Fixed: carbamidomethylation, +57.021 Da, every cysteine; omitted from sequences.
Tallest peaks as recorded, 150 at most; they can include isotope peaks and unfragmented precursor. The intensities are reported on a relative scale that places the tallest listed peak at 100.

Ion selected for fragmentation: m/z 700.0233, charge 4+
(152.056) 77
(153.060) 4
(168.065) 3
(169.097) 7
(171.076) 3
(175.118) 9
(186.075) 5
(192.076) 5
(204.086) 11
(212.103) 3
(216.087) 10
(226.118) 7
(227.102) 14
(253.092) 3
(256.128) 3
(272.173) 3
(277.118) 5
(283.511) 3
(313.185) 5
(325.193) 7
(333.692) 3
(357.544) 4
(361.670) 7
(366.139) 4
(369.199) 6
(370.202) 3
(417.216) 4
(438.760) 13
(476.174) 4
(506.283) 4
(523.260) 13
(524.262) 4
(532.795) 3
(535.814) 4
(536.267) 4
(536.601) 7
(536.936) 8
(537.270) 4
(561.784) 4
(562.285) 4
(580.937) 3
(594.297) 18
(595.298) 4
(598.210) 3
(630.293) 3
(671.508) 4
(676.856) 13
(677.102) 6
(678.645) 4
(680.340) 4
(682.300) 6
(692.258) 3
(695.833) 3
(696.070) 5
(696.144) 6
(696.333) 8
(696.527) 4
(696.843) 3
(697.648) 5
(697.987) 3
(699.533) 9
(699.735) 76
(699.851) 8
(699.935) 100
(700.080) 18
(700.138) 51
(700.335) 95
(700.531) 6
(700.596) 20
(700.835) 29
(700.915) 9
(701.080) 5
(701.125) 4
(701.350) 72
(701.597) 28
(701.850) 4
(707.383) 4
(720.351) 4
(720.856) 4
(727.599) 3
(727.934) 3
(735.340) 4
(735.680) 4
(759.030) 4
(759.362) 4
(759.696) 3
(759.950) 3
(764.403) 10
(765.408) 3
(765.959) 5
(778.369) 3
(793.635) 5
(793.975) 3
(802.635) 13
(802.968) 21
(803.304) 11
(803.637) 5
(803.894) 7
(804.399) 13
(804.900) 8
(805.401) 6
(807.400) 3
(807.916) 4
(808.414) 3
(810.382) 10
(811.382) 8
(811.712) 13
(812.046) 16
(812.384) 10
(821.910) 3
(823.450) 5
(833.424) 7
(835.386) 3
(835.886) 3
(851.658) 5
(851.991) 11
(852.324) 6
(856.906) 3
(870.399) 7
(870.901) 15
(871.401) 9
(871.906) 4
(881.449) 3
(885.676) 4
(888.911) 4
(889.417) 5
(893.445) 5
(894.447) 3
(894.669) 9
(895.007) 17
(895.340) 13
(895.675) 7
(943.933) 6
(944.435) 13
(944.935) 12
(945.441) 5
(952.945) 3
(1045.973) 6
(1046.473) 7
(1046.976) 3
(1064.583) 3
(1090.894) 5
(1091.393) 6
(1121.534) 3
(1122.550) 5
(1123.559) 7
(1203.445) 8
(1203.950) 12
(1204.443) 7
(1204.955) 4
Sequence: unassigned
Neutral mass: 2796.064 Da

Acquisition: Protein cleavage by trypsin. Fragmented using HCD.